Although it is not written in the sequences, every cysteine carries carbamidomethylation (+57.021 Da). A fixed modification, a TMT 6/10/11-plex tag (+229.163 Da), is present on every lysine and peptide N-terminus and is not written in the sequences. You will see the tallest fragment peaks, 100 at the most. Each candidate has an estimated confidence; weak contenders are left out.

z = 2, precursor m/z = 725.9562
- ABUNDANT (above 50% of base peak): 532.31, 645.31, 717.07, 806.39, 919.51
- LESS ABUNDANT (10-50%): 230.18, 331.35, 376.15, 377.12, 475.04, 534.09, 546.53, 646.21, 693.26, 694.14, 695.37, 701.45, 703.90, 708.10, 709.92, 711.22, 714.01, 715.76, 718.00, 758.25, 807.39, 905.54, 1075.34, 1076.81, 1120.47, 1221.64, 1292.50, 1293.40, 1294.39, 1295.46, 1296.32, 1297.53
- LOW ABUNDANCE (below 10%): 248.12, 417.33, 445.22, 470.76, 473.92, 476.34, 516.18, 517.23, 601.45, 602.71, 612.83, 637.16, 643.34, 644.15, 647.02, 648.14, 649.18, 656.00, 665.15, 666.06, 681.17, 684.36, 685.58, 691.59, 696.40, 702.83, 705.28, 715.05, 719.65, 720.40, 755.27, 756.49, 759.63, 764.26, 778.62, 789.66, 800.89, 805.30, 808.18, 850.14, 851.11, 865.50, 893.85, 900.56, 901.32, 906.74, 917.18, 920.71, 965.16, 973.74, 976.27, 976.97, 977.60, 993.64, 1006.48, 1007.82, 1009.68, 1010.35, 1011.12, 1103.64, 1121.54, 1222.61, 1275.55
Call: TNTFIIGVK
Chance of being right: 0.99
Modifications: only the fixed ones | Calculated monoisotopic mass: 1449.8961 Da | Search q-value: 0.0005 | Protein's organism: Mus musculus | Measured neutral mass: 1449.898 Da
Peak assignments: 717.07: parent-H2O²⁺; 532.31: y3; 806.39: b5; 645.31: y4; 919.51: b6; 376.15: y1; 758.25: y5; 693.26: b4; 905.54: y6; 807.39: b5 M+1; 1120.47: y8; 646.21: y4 M+1; 694.14: b4 M+1; 377.12: y1 M+1; 1006.48: y7; 1121.54: y8 M+1; 445.22: b2; 417.33: a2; 1103.64: y8-NH3

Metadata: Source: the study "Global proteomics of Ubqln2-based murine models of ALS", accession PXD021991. The study covers Homo sapiens and Mus musculus. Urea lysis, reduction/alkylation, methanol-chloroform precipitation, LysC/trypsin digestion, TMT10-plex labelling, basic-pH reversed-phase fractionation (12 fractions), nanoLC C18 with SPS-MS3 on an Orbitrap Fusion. Sample details: material: hippocampus; tmt channels: Ubqln2 knockout and wild type littermates mixed; method: TMT10-plex SPS-MS3, Orbitrap Fusion; fraction: 7. Digest: trypsin. The spectra were recorded with CID fragmentation. Fragments were measured at unit resolution, so match them within 0.5 m/z.